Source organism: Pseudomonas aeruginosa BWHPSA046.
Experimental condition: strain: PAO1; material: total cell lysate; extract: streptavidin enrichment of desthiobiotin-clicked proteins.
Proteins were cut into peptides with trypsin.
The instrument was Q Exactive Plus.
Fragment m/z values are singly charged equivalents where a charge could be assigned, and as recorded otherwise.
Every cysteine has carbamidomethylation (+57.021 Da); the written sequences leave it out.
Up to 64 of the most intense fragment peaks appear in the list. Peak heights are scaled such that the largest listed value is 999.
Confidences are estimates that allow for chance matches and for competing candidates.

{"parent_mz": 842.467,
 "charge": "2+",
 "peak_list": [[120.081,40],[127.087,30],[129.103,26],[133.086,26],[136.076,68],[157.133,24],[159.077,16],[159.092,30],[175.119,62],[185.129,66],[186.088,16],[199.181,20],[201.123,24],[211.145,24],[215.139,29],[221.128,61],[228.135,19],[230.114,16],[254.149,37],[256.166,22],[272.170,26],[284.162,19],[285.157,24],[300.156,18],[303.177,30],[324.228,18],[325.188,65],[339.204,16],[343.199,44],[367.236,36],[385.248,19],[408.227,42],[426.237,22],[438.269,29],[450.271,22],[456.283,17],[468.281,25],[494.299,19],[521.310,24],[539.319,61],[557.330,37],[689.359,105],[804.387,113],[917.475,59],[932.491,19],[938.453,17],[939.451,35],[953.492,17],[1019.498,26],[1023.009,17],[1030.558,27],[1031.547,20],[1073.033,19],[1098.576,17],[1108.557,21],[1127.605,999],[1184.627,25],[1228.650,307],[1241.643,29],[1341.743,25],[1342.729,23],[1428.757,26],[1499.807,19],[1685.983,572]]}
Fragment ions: y1 +R at 175.119, y2 +Q at 303.177, y6 at 689.359, y7 +D at 804.387, y8 +L at 917.475, y9 +L at 1030.558, y10 +P at 1127.605, y11 +T at 1228.650, y12 +L at 1341.743, y13 +S at 1428.757, y14 +A at 1499.807, b2 +LA at 185.129, b3 +A at 256.166, b4 +S at 343.199, b5 +L at 456.283, b6 +T at 557.330, b4-H2O at 325.188, b5-H2O at 438.269, b6-H2O at 539.319, a2 at 157.133, int AS at 159.077, int SL at 201.123, int PL at 211.145, int LT at 215.139, int AAS at 230.114, int AVE at 300.156, int PLL at 324.228
Best match: LAASLTPLLDSAVEQR
Conf.: high
Modified residues: none
Molecular formula: C73H126N20O25
Monoisotopic mass: 1682.9203 Da
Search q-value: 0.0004
Observed mass: 1682.919 Da
Residues the ladder does not order: L1-A2, S11-E14